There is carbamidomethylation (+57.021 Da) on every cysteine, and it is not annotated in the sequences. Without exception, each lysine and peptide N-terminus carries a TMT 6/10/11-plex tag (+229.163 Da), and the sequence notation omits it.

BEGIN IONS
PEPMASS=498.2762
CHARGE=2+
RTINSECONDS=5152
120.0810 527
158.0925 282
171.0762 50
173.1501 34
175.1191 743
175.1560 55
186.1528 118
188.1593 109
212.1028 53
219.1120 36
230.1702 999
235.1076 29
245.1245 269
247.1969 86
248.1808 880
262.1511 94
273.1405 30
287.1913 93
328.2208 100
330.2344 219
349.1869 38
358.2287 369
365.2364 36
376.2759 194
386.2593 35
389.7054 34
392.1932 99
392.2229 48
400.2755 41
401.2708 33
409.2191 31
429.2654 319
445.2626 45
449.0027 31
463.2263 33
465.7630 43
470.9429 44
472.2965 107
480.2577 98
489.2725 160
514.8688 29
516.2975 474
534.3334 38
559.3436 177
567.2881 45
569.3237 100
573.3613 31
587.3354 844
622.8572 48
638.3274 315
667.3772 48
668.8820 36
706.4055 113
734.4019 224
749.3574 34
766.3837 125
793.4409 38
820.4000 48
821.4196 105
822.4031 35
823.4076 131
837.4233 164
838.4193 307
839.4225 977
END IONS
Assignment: QASAFSR (near certain)
Mods: only the fixed ones
Precursor error: -2.0 ppm
Matched intensity: 60%
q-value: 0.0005
From protein: Transforming growth factor-beta-induced protein ig-h3 (TGFBI, Q15582)
Location: 656-662
Organism: Homo sapiens
Neutral mass: 994.538 Da
Peak annotations: {"120.0810": "F immonium", "158.0925": "y1-NH3", "175.1191": "y1", "219.1120": "AF internal", "230.1702": "tag ion", "235.1076": "FS internal", "245.1245": "y2-NH3", "262.1511": "y2", "330.2344": "a1", "358.2287": "b1", "392.1932": "y3-NH3", "401.2708": "a2", "409.2191": "y3", "429.2654": "b2", "463.2263": "y4-NH3", "480.2577": "y4", "489.2725": "p-H2O²⁺", "516.2975": "b3", "559.3436": "a4", "567.2881": "y5", "569.3237": "b4-H2O", "587.3354": "b4", "638.3274": "y6", "706.4055": "a5", "734.4019": "b5"}

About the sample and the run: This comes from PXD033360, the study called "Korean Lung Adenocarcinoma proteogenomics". Source organism: Homo sapiens. Sample conditions: material: lung tissue; clinical group: never-smoker lung adenocarcinoma without EGFR or ALK alteration; extract: tryptic peptides, high-pH reversed-phase fraction, global proteome; fraction: 12. The protein sample was treated with trypsin for digestion. The spectra come from Q Exactive, and fragmentation was by HCD.